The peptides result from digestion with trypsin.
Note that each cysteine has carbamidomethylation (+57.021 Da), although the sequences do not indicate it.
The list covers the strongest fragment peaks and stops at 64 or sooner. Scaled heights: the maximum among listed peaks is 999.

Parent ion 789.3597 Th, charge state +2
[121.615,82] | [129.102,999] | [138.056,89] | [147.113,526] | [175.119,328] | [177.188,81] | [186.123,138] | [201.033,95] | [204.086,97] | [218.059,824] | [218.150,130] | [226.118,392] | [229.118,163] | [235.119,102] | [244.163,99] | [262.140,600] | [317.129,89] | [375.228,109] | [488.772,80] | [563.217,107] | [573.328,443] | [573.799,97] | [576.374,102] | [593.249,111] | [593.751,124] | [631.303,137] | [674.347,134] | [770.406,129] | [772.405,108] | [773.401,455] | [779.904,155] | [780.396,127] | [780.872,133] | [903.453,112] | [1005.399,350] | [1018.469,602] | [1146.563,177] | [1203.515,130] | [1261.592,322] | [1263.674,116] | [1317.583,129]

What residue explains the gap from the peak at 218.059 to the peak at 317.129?
The peaks are 99.070 apart, matching valine (V) with residue mass 99.068.

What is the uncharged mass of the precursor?
1576.705 Da, where the mass equals 2 times (m/z − 1.00728).

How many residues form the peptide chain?
14 residues in total.

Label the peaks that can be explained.
y_1 = 147.113; y_2 = 262.140; y_3 = 375.228; y_5 = 573.328; y_8 = 903.453; y_9 = 1018.469; y_10 = 1146.563; y_11 = 1261.592; y_11++ = 631.303; b_2 = 218.059; b_3 = 317.129; b_9 = 1005.399; b_11 = 1203.515; y_1-H2O = 129.102; y_7-H2O = 770.406; b_11-H2O++ = 593.249; internal ID = 229.118; b_11-H2O++ 13C = 593.751

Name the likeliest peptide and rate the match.
GCVDKDDTNPTIDK
Match probability: 99%

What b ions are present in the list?
b2, b3, b9 and b11.

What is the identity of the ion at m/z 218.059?
The peak at m/z 218.059 is b_2: the first 2 residues (GC), charge 1+.